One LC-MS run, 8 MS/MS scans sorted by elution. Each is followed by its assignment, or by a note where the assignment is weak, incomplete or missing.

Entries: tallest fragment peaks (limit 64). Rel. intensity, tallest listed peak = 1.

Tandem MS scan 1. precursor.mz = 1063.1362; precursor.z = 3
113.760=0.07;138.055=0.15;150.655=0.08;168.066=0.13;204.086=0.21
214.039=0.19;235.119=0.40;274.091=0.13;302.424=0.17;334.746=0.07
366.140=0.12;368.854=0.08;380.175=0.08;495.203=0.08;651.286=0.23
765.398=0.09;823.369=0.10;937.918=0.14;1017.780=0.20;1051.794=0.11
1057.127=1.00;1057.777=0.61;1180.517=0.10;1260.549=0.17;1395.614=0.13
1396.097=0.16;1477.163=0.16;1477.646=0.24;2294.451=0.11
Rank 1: HPYTGPSC[+57.0215]SQVVPVC[+57.0215]RPNPC[+57.0215]QN[+0.9840]GATC[+57.0215]SR, probability 55%
What each peak is:
precursor-H2O³⁺: 1057.127
b2: 235.119
y6: 651.286
b22-NH3²⁺: 1260.549
y26²⁺: 1477.163
y16²⁺: 937.918
y25²⁺: 1395.614
b3-H2O: 380.175

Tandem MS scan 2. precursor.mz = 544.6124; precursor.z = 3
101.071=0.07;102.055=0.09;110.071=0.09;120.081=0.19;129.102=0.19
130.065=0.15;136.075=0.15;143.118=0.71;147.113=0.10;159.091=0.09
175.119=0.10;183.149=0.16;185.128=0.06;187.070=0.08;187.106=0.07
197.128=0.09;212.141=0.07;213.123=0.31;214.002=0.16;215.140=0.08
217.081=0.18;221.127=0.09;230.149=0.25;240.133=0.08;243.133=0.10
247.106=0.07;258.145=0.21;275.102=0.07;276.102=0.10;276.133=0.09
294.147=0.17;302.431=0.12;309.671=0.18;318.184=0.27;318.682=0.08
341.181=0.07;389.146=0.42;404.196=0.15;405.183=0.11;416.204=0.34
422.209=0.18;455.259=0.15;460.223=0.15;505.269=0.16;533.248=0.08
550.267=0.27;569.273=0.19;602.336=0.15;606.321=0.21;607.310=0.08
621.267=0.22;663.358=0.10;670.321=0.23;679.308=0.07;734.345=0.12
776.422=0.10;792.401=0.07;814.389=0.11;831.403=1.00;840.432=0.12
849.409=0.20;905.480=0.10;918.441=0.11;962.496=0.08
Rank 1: LNH[+57.0215]QLEGLTFQM[+15.9949]K, probability 60% / [+57.0215]-LNHQLEGLTFQM[+15.9949]K, probability 15%
The doubt is over which residue is modified.
What each peak is (first sequence):
b7-H2O: 831.403
b7-H2O²⁺: 416.204
b4: 550.267
y2-CH4SO: 230.149
y5: 670.321
y5-CH4SO: 606.321
b7: 849.409
y1-H2O: 129.102
y4: 569.273
F immonium: 120.081
b3: 422.209
y2: 294.147
b3-H2O: 404.196
b12-H2O²⁺: 734.345
y7: 840.432
b3-NH3: 405.183
y1: 147.113
b5: 663.358
E immonium: 102.055
H immonium: 110.071
b4-NH3: 533.248
b8: 962.496
Q immonium: 101.071
b6: 792.401

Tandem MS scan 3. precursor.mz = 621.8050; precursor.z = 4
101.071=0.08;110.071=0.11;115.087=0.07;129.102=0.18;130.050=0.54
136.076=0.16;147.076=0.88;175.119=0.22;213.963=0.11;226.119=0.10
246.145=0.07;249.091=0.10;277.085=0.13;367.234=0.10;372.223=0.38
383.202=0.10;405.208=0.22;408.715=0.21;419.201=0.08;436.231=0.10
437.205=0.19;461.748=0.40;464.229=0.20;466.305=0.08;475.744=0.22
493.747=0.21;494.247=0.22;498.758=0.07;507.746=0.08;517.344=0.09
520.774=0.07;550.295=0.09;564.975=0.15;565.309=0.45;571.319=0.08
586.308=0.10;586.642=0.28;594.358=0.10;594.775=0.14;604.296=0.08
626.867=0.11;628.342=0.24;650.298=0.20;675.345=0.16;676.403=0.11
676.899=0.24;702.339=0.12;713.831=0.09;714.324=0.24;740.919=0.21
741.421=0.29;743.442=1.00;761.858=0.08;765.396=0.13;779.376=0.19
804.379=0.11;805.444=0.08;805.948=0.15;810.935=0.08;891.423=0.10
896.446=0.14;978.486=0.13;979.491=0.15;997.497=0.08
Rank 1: KPK[+57.0215]MC[+57.0215]PQLQQYEMHGPEGLR, probability 35%
What each peak is:
y12-NH3²⁺: 714.324
y6: 628.342
y1: 175.119
b7²⁺: 464.229
y11-NH3²⁺: 650.298
y13²⁺: 779.376
Y immonium: 136.076
y10²⁺: 594.775
y8: 896.446
y7: 765.396
b5: 702.339
H immonium: 110.071
y7²⁺: 383.202
y12-H2O²⁺: 713.831
Q immonium: 101.071
y5: 571.319
b8²⁺: 520.774

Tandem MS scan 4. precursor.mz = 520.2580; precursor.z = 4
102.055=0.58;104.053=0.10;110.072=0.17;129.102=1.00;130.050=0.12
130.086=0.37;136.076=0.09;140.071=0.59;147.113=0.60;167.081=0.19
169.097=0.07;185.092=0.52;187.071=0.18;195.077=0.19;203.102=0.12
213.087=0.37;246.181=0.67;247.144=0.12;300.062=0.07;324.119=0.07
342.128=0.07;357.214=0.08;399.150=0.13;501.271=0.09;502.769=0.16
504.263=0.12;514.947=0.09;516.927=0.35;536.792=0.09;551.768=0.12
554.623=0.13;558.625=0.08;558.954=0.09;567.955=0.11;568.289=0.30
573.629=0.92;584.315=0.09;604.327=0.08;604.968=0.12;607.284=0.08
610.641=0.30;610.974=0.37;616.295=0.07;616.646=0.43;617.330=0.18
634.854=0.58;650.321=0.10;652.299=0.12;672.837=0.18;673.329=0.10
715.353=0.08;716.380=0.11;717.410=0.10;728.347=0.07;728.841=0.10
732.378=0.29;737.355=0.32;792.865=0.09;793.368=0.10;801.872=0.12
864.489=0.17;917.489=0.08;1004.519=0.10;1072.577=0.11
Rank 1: ETEGLRQEMSK[+57.0215]DLEEVK, probability 90%
Molecular formula: C85H144N24O34S; Organism: Homo sapiens
What each peak is:
y1-H2O: 129.102
y14³⁺: 573.629
y2: 246.181
y1: 147.113
a1: 102.055
y15³⁺: 616.646
b2-H2O: 213.087
y1-NH3: 130.086
y12³⁺: 516.927
y9²⁺: 568.289
y6: 732.378
internal EG: 187.071
y8²⁺: 502.769
y13³⁺: 554.623
b4-H2O: 399.150
a2: 203.102
y4: 504.263
y8: 1004.519
y16³⁺: 650.321
M immonium: 104.053
y7: 917.489
y6-NH3: 715.353
y3-H2O: 357.214
b3-H2O: 342.128

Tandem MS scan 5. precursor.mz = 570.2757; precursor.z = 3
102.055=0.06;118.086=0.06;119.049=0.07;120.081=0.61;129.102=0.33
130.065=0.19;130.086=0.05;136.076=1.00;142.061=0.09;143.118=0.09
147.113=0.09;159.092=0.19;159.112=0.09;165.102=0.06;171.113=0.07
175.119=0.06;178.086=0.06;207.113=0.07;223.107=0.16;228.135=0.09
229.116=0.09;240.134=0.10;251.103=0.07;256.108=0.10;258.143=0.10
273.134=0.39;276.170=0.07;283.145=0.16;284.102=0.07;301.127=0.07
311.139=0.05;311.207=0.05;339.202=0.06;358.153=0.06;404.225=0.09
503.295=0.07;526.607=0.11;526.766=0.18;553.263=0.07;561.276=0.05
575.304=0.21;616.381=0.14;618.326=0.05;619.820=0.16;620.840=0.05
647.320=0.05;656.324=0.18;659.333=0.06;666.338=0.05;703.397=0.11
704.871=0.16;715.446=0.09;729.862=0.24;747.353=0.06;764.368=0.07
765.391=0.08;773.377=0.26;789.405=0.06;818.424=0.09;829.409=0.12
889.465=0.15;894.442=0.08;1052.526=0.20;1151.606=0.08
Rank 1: YSFC[+57.0215]TD[-18.0106]HTVLVQTR, probability 45% / YSFC[+57.0215]T[-18.0106]DHTVLVQTR, probability 20% / YSFC[+57.0215]TDHT[-18.0106]VLVQTR, probability 20%
The doubt is over which residue is modified.
Organism: Homo sapiens
What each peak is (first sequence):
Y immonium: 136.076
F immonium: 120.081
y13²⁺: 773.377
y12²⁺: 729.862
y11²⁺: 656.324
a2: 223.107
y5: 616.381
y6: 715.446
y3: 404.225
y4: 503.295
b2: 251.103
y13-H2O²⁺: 764.368
y2: 276.170
y1: 175.119
y11-H2O²⁺: 647.320

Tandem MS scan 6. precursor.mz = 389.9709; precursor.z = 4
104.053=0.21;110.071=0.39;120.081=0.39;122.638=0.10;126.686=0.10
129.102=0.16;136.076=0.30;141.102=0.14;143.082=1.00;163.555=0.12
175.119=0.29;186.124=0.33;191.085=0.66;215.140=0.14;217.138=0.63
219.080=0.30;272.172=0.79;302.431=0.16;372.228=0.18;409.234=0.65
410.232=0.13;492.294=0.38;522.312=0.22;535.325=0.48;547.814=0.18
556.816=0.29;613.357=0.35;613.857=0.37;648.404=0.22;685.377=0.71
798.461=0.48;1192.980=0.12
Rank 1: ISMLEK[+57.0215]IYIHPR, probability 75%
What each peak is:
y2: 272.172
y5: 685.377
internal SM-CO: 191.085
y3: 409.234
y6: 798.461
H immonium: 110.071
y7²⁺: 492.294
y9²⁺ iso1: 613.857
y9²⁺: 613.357
Y immonium: 136.076
internal SM: 219.080
y8²⁺: 556.816
y1: 175.119
y4: 522.312
M immonium: 104.053
y8-H2O²⁺: 547.814

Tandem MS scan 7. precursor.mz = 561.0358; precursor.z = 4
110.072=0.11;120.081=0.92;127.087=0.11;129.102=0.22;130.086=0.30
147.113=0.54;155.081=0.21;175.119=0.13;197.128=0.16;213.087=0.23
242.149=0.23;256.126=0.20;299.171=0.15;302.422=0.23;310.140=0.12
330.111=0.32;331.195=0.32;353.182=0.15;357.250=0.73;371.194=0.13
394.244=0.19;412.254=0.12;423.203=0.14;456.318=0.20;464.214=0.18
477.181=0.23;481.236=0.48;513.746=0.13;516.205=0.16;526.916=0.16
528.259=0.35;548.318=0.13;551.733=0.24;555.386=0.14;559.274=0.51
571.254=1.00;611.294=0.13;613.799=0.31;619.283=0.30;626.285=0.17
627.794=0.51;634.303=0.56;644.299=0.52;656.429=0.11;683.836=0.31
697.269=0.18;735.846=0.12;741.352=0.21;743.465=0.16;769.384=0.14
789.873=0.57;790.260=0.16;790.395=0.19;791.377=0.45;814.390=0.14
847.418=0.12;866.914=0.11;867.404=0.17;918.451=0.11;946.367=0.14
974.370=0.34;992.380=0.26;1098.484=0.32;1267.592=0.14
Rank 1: QLGLPGPPDVPDHAAYH[+57.0215]PFR, probability 65%
What each peak is:
F immonium: 120.081
y13²⁺: 789.873
y10²⁺: 634.303
y14³⁺: 559.274
y8²⁺: 528.259
y11²⁺: 683.836
b2: 242.149
y12²⁺: 741.352
b4-H2O: 394.244
internal PGPPD: 464.214
y13³⁺: 526.916
b3: 299.171
y10³⁺: 423.203
y10: 1267.592
b6-H2O: 548.318
y1: 175.119
y6: 847.418
internal PPD: 310.140
b4: 412.254
H immonium: 110.072
y15²⁺: 866.914
y7: 918.451

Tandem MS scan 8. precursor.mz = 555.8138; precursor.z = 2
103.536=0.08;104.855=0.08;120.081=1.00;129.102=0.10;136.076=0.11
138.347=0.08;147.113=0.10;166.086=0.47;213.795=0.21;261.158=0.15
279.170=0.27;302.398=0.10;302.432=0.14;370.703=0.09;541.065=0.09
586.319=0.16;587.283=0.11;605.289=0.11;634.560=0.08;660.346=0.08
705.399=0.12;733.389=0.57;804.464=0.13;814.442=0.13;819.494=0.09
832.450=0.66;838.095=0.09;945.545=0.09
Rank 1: KVEGTAFVIF, probability 85%
Molecular formula: C54H83N11O14; Organism: Homo sapiens
What each peak is:
F immonium: 120.081
b8: 832.450
b7: 733.389
y1: 166.086
y2: 279.170
b6: 586.319
y2-H2O: 261.158
b8-H2O: 814.442
a8: 804.464
b9: 945.545

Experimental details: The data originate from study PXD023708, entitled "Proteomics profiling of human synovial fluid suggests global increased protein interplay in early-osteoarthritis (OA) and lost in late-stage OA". The sample is from Homo sapiens. Sample conditions: material: synovial fluid; clinical group: knee osteoarthritis. The peptides result from digestion with trypsin. Recorded with HCD fragmentation (instrument: Q Exactive HF-X).